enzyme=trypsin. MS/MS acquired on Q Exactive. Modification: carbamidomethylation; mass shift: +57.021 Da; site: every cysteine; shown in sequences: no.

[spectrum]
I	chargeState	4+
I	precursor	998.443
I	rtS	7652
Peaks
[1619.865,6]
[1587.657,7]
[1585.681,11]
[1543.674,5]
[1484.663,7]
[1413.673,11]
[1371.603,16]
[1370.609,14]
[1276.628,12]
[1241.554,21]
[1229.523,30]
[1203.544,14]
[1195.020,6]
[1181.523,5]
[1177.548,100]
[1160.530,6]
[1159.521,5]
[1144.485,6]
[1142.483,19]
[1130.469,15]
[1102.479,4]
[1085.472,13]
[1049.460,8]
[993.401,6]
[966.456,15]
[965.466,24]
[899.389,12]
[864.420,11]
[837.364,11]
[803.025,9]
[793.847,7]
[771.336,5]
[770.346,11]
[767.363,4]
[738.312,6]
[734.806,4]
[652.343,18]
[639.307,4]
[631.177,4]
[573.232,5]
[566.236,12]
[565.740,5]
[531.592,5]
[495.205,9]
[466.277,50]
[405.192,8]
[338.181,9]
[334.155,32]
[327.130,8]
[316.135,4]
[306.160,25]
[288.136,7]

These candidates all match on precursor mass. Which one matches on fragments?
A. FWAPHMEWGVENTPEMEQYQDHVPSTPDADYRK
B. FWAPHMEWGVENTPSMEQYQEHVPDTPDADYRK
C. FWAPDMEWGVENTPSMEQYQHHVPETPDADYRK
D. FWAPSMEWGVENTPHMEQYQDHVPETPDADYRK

B = FWAPHMEWGVENTPSMEQYQEHVPDTPDADYRK.

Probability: 0.99
Peaks accounted for: 306.160 a2; 316.135 PSM internal; 334.155 b2; 405.192 b3; 466.277 y3; 495.205 PHME internal; 573.232 PSMEQ internal; 639.307 b5; 652.343 y5; 767.363 y6; 770.346 b6; 864.420 y7; 899.389 b7; 965.466 y8; 1085.472 b8; 1102.479 y18-H2O++; 1142.483 b9; 1159.521 y10-H2O; 1160.530 y10-NH3; 1177.548 y10; 1195.020 y20-NH3++; 1203.544 y20++; 1241.554 b10; 1276.628 y11; 1370.609 b11; 1371.603 b11 iso1; 1413.673 y12; 1484.663 b12; 1585.681 b13